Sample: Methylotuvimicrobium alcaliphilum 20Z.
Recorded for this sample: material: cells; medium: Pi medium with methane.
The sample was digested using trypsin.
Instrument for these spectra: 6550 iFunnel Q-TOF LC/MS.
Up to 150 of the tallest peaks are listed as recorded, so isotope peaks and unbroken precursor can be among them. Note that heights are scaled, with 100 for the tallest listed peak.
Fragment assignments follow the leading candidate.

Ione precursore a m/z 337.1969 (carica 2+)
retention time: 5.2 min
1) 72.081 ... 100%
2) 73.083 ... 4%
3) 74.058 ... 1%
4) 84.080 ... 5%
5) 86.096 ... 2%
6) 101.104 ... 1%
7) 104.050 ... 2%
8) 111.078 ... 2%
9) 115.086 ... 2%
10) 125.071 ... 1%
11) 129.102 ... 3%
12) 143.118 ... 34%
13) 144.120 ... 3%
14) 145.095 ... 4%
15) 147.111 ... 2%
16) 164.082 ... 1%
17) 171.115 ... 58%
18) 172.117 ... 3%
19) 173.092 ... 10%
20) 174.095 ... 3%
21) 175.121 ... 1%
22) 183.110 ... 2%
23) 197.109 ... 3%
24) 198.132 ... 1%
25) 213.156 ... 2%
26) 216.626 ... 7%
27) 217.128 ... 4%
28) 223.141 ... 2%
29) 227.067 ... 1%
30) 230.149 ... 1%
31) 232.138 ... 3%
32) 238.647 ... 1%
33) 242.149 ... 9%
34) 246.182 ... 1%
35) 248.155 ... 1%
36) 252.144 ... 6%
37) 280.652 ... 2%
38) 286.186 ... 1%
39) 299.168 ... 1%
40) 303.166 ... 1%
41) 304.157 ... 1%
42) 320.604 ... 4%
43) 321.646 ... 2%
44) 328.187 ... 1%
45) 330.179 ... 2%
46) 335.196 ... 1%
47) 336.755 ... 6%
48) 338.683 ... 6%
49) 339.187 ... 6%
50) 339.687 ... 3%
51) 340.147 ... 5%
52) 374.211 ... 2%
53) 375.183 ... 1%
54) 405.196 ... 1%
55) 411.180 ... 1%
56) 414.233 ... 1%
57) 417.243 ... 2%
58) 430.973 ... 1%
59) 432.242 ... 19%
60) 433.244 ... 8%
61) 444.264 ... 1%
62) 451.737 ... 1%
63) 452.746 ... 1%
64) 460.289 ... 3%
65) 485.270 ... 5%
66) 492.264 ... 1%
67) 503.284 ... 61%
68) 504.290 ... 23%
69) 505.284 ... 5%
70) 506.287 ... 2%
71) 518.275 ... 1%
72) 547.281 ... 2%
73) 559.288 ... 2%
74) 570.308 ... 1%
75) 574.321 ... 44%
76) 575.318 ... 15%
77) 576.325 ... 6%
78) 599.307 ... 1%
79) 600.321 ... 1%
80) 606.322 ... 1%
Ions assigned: 147.111 -> y_1 +K | 335.196 -> y_3 +ST | 432.242 -> y_4 +P | 216.626 -> y_4^2+ | 503.284 -> y_5 +A | 252.144 -> y_5^2+ | 574.321 -> y_6 +A | 171.115 -> b_2 +VA | 242.149 -> b_3 +A | 129.102 -> y_1-H2O | 230.149 -> y_2-H2O | 414.233 -> y_4-H2O | 485.270 -> y_5-H2O | 143.118 -> a_2 | 328.187 -> precursor-H2O^2+ | 72.081 -> immonium V | 84.080 -> immonium K-NH3 | 144.120 -> a_2 M+1 | 172.117 -> b_2 M+1 | 217.128 -> y_4^2+ M+1 | 433.244 -> y_4 M+1 | 504.290 -> y_5 M+1
What it could be:
* VAAPSTK (98%)
Monoisotopic mass: 672.3806 Da
Explained intensity: 73%
Bonds covered: 5 of 6
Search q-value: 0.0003
Source protein: Transmembrane protein (MEALZ_3950, G4T0K2)
Protein's organism: Methylotuvimicrobium alcaliphilum